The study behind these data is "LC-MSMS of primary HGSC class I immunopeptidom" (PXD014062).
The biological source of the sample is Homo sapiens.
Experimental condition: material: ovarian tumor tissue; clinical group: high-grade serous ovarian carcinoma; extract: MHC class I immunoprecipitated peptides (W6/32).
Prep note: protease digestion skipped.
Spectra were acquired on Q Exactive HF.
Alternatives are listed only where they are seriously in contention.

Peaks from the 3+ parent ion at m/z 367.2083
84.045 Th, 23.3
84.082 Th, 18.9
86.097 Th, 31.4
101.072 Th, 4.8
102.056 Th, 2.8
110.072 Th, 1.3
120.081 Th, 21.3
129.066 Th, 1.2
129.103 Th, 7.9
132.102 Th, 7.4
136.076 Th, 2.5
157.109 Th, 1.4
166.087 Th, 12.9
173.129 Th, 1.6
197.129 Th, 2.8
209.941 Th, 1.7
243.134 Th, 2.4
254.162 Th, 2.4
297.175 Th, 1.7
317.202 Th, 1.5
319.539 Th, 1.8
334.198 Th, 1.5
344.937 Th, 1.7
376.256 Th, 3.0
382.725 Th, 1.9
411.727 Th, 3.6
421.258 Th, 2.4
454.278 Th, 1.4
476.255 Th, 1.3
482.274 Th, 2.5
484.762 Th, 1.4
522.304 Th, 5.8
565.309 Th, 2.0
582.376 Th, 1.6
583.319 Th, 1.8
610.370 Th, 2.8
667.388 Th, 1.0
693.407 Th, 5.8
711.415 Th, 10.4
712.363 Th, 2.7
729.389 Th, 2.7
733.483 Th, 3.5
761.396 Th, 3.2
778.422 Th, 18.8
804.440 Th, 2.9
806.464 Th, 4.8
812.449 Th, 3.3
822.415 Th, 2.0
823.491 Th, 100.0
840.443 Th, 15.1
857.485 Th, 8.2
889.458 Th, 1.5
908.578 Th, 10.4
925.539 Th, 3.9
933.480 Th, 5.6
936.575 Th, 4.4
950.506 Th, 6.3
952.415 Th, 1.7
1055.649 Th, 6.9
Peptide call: KPRLDTEQL
Confidence in the match: high, 98%
Could also be: -
Calculated mass: 1098.6033 Da
Precursor mass error: -0.2 ppm
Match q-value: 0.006
Residues the ladder does not order: K1-D5, E7-Q8
Peak annotations: 132.10 y1 | 610.37 b5 | 711.42 b6 | 484.76 b8²⁺ | 243.13 y2-NH3 | 297.18 b5-NH3²⁺ | 693.41 b6-H2O | 411.73 b7-H2O²⁺ | 950.51 b8-H2O | 476.26 b8-NH3²⁺ | 582.38 a5 | 482.27 internal PRLD | 583.32 internal PRLDT | 712.36 internal PRLDTE | 84.05 imm. E-H2O | 84.08 imm. K-NH3 | 86.10 imm. L/I | 101.07 imm. Q | 102.06 imm. E